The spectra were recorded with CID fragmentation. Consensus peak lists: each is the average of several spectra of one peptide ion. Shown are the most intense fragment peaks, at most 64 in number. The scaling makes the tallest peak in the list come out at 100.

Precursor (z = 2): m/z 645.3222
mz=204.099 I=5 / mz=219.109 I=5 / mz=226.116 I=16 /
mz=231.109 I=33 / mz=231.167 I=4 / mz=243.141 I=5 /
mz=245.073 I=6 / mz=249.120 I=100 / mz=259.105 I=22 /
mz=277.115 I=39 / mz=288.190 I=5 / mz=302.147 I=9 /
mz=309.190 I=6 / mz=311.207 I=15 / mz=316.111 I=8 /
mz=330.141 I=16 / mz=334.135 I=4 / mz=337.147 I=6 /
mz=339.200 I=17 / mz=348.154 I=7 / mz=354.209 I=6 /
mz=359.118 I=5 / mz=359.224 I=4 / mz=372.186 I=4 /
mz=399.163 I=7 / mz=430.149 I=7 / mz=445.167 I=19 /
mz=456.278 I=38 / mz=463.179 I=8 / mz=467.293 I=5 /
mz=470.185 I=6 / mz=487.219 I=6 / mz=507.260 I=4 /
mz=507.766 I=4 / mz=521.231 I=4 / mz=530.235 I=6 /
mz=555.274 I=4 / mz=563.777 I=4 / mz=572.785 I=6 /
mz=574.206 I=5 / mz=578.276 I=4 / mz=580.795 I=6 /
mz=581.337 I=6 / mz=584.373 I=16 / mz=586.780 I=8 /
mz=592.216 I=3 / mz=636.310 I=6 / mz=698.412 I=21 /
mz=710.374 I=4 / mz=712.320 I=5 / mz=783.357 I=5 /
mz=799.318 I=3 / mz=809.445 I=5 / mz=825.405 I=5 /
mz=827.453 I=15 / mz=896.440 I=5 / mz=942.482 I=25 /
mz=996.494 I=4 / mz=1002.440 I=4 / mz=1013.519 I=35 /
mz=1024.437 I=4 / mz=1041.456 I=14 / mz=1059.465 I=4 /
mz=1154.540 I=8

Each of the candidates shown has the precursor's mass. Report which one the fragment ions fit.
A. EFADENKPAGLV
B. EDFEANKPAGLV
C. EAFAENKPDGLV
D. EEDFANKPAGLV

A.

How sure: very strong
Annotated peaks: 219.109 internal FA, 226.116 internal PAG, 231.167 y2, 243.141 internal NK, 245.073 internal DE, 249.120 a2, 259.105 b2-18, 277.115 b2, 288.190 y3, 316.111 internal ADE, 330.141 b3-18, 334.135 internal FAD, 339.200 internal PAGL, 348.154 b3, 354.209 internal KPAG, 359.118 internal DEN, 359.224 y4, 372.186 internal ENK, 430.149 internal ADEN, 445.167 b4-18, 456.278 y5, 463.179 b4, 507.260 y10^2, 507.766 y10^2+i, 521.231 b10-18^2, 530.235 b10^2, 574.206 b5-18, 580.795 y11^2, 584.373 y6, 586.780 b11^2, 592.216 b5, 636.310 parent-18^2, 698.412 y7, 809.445 y8-18, 827.453 y8, 942.482 y9, 996.494 y10-17, 1002.440 b9, 1013.519 y10, 1041.456 b10-18, 1059.465 b10, 1154.540 b11-18